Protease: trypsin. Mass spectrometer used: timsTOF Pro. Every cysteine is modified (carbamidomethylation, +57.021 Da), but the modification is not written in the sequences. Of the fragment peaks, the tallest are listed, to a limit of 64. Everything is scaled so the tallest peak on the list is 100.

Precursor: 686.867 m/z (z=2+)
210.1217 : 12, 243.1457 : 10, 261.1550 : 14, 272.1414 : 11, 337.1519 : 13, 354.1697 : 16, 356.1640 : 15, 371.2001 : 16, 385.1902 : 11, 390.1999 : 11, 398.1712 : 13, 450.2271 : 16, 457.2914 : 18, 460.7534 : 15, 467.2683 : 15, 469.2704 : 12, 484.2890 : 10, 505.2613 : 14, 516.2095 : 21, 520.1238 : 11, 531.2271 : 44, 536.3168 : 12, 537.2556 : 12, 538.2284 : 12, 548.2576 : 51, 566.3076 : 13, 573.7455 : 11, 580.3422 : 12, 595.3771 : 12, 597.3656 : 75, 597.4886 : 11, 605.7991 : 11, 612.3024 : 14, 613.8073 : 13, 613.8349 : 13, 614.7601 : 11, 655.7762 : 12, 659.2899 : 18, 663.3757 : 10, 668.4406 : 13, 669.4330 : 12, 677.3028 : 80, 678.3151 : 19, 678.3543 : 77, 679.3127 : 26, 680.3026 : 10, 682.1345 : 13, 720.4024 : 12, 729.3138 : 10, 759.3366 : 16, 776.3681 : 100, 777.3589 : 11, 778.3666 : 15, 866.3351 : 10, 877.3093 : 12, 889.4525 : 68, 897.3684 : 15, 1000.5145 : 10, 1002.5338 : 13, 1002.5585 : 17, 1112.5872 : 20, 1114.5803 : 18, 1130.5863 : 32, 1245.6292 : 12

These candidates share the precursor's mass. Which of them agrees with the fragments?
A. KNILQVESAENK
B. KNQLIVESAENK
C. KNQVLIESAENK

The answer is B, KNQLIVESAENK. The matched b and y ions number 9 for A, 13 for B and 9 for C.

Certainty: almost certain
Identified fragments: 261.1550 is y2; 390.1999 is y3; 548.2576 is y5; 677.3028 is y6; 776.3681 is y7; 889.4525 is y8; 1002.5585 is y9; 1130.5863 is y10; 243.1457 is b2; 371.2001 is b3; 484.2890 is b4; 597.3656 is b5; 1112.5872 is b10; 613.8073 is b11 2+; 531.2271 is y5-NH3; 659.2899 is y6-H2O; 759.3366 is y7-NH3; 354.1697 is b3-NH3; 467.2683 is b4-NH3; 580.3422 is b5-NH3; 678.3543 is prec-NH3 2+; 469.2704 is int NQLI